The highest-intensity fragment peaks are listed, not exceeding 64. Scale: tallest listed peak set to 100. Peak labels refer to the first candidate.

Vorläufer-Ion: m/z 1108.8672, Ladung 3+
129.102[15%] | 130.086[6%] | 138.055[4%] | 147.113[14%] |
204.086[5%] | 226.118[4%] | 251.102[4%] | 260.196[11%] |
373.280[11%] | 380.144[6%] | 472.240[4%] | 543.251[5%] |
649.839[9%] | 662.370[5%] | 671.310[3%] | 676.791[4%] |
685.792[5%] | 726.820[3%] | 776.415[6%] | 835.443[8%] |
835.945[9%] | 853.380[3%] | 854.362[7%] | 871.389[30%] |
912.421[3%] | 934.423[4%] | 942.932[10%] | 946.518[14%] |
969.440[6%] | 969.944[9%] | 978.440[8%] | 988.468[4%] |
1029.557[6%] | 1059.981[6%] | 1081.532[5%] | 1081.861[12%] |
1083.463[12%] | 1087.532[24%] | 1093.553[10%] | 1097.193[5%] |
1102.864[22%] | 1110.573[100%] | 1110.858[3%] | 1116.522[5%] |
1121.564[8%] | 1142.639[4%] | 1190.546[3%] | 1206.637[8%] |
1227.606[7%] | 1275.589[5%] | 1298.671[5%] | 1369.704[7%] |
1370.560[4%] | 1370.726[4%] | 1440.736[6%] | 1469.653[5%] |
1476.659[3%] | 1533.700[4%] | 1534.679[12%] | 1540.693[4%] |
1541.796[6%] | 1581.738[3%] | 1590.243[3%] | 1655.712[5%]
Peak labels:
y1+ 147.113
y2+ 260.196
y3+ 373.280
y6+ 662.370
y7+ 776.415
y9+ 946.518
y10+ 1093.553
y11+ 1206.637
y12+ 1369.704
y13+ 1440.736
y14+ 1541.796
y15++ 835.443
y21++ 1121.564
y23++ 1227.606
b4+ 543.251
b5+ 671.310
b7+ 871.389
b9+ 1083.463
b12++ 685.792
b13+ 1469.653
b14+ 1540.693
b15+ 1655.712
b17++ 942.932
b19++ 1059.981
b20++ 1116.522
b27++ 1476.659
y1-H2O+ 129.102
y1-NH3+ 130.086
y10-CH4SO+ 1029.557
y11-CH4SO+ 1142.639
y29-NH3++ 1590.243
b7-H2O+ 853.380
b7-NH3+ 854.362
b12-H2O++ 676.791
b13-NH3++ 726.820
b17-NH3++ 934.423
b18-H2O++ 969.440
b18-NH3++ 969.944
p-CH4SO+++ 1087.532
p-H2O+++ 1102.864
y15++ iso1 835.945
Best hit: QREEQAEPDGTEVADKTAYLM(+15.99)GLNSSDLLK [0.99]
Monoisotopic mass: 3323.5827 Da
Precursor mass error: -0.9 ppm
Matched intensity: 61%
Cleavages seen: 19 of 29
From protein: Myosin-3 (MYH3, P11055)
Position in protein: 369-398
Observed mass: 3323.580 Da

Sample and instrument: The sample originates from Homo sapiens. The sample: method: strong cation exchange fractionation; extract: strong cation exchange peptide fraction; fraction: SCX fraction 4. Cleavage enzyme: trypsin. The method of fragmentation was HCD.